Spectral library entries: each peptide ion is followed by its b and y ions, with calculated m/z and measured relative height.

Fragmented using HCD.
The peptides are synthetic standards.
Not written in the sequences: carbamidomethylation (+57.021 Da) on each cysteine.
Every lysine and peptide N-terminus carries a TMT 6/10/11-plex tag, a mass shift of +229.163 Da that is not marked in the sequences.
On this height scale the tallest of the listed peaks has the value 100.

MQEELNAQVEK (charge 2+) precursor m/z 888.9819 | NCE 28
361.211, 64 [b1]
376.276, 100 [y1]
489.269, 35 [b2]
505.318, 68 [y2]
604.387, 42 [y3]
618.312, 45 [b3]
732.445, 38 [y4]
747.354, 62 [b4]
803.482, 38 [y5]
860.439, 47 [b5]
917.525, 45 [y6]
974.481, 41 [b6]
1030.609, 37 [y7]
1045.519, 28 [b7]
1159.652, 31 [y8]
1173.577, 31 [b8]
1272.646, 21 [b9]
1288.695, 17 [y9]
1401.688, 22 [b10]
1416.753, 15 [y10]

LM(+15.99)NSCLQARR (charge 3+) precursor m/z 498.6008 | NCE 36
175.119, 100 [y1]
201.632, 7 [y3++]
265.662, 8 [y4++]
322.204, 12 [y5++]
331.220, 5 [y2]
343.254, 35 [b1]
402.219, 8 [y6++]
402.257, 12 [y3]
445.735, 11 [y7++]
490.290, 19 [b2]
502.756, 22 [y8++]
576.274, 2 [y9++]
604.333, 19 [b3]
643.400, 9 [y5]
660.342, 7 [b9++]
691.365, 14 [b4]
803.430, 5 [y6]
851.395, 13 [b5]
890.463, 2 [y7]
964.479, 3 [b6]
1004.505, 1 [y8]

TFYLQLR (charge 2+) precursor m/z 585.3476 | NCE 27
175.119, 100 [y1]
288.203, 8 [y2]
331.218, 36 [b1]
416.262, 6 [y3]
478.286, 18 [b2]
529.346, 10 [y4]
641.350, 39 [b3]
692.409, 15 [y5]
754.434, 36 [b4]
839.477, 25 [y6]
882.492, 53 [b5]
995.576, 24 [b6]

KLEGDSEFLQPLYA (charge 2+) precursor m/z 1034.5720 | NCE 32
253.118, 45 [y2]
366.202, 6 [y3]
463.255, 41 [y4]
587.428, 10 [b1]
591.314, 2 [y5]
609.343, 52 [b7++]
682.877, 92 [b8++]
700.512, 4 [b2]
739.419, 66 [b9++]
803.448, 100 [b10++]
829.555, 6 [b3]
851.974, 4 [b11++]
908.516, 5 [b12++]
1001.603, 13 [b5]
1088.635, 2 [b6]
1217.678, 10 [b7]
1364.746, 10 [b8]
1477.830, 8 [b9]
1605.889, 7 [b10]

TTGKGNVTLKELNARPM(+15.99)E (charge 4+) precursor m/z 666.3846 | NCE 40
148.060, 12 [y1]
295.096, 24 [y2]
310.147, 7 [y5++]
331.218, 57 [b1]
392.149, 67 [y3]
423.776, 24 [b4++]
432.266, 24 [b2]
452.287, 24 [b5++]
489.287, 10 [b3]
509.308, 100 [b6++]
548.250, 2 [y4]
558.843, 48 [b7++]
563.361, 40 [b10+++]
606.375, 90 [b11+++]
609.366, 60 [b8++]
619.287, 5 [y5]
644.070, 43 [b12+++]
665.908, 26 [b9++]
682.084, 76 [b13+++]
705.763, 62 [b14+++]
733.330, 2 [y6]
757.797, 12 [b15+++]
778.107, 5 [y17+++]
846.414, 10 [y7]
975.456, 5 [y8]
1017.609, 5 [b6]
1058.141, 7 [b14++]